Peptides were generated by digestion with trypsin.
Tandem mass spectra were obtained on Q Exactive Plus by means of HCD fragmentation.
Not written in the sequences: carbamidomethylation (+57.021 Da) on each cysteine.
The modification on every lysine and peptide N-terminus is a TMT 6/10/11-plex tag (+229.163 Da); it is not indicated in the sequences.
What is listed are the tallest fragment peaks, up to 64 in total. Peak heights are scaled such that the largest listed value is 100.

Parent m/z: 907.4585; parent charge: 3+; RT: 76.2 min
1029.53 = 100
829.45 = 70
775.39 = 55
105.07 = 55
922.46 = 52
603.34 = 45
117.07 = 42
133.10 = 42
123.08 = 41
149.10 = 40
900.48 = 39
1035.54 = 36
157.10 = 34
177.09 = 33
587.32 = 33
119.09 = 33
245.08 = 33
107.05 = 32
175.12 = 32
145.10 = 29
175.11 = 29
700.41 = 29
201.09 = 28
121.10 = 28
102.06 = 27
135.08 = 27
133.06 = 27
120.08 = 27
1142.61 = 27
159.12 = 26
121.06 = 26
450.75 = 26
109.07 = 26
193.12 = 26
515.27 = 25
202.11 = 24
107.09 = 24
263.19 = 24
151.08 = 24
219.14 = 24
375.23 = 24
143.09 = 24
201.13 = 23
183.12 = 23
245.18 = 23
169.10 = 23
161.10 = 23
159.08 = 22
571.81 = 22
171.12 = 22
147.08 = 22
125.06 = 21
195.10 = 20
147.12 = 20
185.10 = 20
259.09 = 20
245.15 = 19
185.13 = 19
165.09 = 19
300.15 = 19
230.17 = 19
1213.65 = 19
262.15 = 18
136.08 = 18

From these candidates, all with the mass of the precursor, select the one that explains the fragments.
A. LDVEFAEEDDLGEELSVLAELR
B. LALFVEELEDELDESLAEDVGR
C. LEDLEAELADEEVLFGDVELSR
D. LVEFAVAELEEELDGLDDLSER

LEDLEAELADEEVLFGDVELSR, labeled C. In terms of matched b and y ions, the counts are 1 for A, 1 for B, 14 for C and 1 for D.

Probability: 0.99
Fragment assignments:
102.06 → Imm-E
120.08 → Imm-F
175.12 → y1
230.17 → intact tag
262.15 → y2
300.15 → int LAD
375.23 → y3
587.32 → b3
603.34 → y5
700.41 → b4
775.39 → y7
829.45 → b5
900.48 → b6
922.46 → y8
1029.53 → b7
1035.54 → y9
1142.61 → b8
1213.65 → b9